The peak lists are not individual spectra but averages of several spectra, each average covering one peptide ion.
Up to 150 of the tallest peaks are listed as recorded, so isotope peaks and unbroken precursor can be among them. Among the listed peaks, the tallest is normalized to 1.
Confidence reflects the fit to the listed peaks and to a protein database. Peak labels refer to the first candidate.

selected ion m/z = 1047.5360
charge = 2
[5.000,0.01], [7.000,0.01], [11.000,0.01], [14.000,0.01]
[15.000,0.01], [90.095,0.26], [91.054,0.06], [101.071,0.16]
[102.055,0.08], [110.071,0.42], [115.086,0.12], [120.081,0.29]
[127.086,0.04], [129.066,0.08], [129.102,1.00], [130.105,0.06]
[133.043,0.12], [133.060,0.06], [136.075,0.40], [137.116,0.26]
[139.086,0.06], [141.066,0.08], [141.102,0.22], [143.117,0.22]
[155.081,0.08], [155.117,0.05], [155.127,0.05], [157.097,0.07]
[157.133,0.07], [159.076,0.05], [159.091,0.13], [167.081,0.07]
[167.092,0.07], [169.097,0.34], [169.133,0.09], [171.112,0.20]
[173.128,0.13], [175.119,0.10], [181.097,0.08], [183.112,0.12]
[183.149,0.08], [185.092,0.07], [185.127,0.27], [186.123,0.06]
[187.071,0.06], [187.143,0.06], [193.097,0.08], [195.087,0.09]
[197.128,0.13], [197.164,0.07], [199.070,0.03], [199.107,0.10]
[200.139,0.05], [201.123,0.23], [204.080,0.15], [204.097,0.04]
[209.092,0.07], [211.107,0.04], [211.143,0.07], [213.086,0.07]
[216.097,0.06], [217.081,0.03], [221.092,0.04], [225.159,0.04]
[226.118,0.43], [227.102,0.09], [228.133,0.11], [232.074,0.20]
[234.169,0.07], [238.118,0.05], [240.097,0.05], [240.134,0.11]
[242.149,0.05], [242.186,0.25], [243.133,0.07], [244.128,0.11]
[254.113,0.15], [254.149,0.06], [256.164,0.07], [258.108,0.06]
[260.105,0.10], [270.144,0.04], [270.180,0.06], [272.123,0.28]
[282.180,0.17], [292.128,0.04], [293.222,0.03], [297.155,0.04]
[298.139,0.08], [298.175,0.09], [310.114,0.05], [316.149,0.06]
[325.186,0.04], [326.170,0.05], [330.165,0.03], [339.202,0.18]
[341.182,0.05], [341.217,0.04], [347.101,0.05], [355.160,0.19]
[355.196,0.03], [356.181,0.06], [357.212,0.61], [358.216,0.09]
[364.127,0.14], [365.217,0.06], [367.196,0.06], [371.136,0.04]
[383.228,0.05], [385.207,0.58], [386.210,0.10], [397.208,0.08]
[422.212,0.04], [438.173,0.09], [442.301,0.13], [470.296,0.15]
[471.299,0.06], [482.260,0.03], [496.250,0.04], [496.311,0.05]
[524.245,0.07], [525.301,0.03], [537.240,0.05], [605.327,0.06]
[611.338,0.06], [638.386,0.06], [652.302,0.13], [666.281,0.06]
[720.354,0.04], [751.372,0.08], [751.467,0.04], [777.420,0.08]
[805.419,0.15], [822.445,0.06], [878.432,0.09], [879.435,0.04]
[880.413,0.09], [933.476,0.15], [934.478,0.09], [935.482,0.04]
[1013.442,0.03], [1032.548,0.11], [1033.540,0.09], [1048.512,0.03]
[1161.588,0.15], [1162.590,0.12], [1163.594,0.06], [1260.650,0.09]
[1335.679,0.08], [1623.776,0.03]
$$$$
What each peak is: 101.071 = imm(Q), 102.055 = imm(E), 110.071 = imm(H), 141.102 = a2, 169.097 = b2, 175.119 = y1, 282.180 = b3, 365.217 = b4-H2O, 383.228 = b4, 496.311 = b5, 611.338 = b6, 777.420 = a8, 805.419 = b8, 933.476 = b9, 934.478 = b9 isotope, 935.482 = b9 2nd isotope, 1032.548 = b10, 1033.540 = b10 isotope, 1161.588 = b11, 1162.590 = b11 isotope, 1163.594 = b11 2nd isotope, 1260.650 = b12
Peptide candidates:
1. PAITLDGHQVEVCAN(+0.98)IGTVR [99%]
Mods: deamidation on N15
Calculated mass: 2093.0575 Da
Intensity explained: 18%
Source protein: Phosphoenolpyruvate-protein phosphotransferase (ptsI, P08839)

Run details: Organism of origin: Escherichia coli. Fragmentation: HCD.